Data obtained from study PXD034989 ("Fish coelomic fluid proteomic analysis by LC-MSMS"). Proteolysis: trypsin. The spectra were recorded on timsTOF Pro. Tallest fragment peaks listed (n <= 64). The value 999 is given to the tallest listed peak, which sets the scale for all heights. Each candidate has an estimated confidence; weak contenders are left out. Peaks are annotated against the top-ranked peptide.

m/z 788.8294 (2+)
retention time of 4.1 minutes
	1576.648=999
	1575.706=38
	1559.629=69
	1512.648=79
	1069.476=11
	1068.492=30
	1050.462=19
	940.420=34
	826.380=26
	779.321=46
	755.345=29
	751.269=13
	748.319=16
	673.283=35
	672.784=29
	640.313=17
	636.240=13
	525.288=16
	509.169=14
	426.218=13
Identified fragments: y3 +HNR = 426.218, y4 +V = 525.288, y5 +D = 640.313, y6 +D = 755.345, y7 +A = 826.380, y8 +N = 940.420, y9 +Q = 1068.492, y11++ +M[Oxidation]E = 672.784, b4 = 509.169, b6 +QN = 751.269, y9-H2O = 1050.462, b11-NH3++ = 636.240, prec = 1576.648, y11++ 13C = 673.283
Matches:
  TMM[Oxidation]EQNADDVHNR [0.95]
Theoretical neutral mass: 1575.6406 Da
Bonds covered: 8 of 12
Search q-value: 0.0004
Neutral mass: 1575.644 Da